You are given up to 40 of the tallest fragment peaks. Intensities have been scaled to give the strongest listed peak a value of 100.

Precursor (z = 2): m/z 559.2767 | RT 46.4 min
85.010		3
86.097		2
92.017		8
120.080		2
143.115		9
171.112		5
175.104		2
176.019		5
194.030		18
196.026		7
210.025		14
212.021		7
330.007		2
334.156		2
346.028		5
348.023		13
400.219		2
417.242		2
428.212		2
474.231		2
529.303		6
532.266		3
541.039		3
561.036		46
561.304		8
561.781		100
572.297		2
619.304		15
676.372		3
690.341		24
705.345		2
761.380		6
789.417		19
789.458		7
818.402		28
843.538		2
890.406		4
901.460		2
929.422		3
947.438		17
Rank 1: GIEGAASDERL, high, 99%
Error: -2.0 ppm
Explained intensity: 27%
Observed mass: 1116.539 Da
Residues the ladder does not order: G1-I2, E9-L11
Identified fragments:
- Imm-L/I, 86.097
- b2, 171.112
- y3-NH3, 400.219
- y3, 417.242
- b5, 428.212
- y9^2+, 474.231
- y4, 532.266
- y5, 619.304
- y6, 690.341
- y7, 761.380
- y8, 818.402
- y9-H2O, 929.422
- y9, 947.438

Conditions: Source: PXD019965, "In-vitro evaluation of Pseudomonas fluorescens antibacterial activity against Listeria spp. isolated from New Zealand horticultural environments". The sample derives from Pseudomonas fluorescens. Sample conditions: material: cells; medium: BHI broth; time: 24 h growth; extract: whole-cell lysate, tryptic digest. The peptides result from digestion with trypsin. Source instrument: TripleTOF 6600.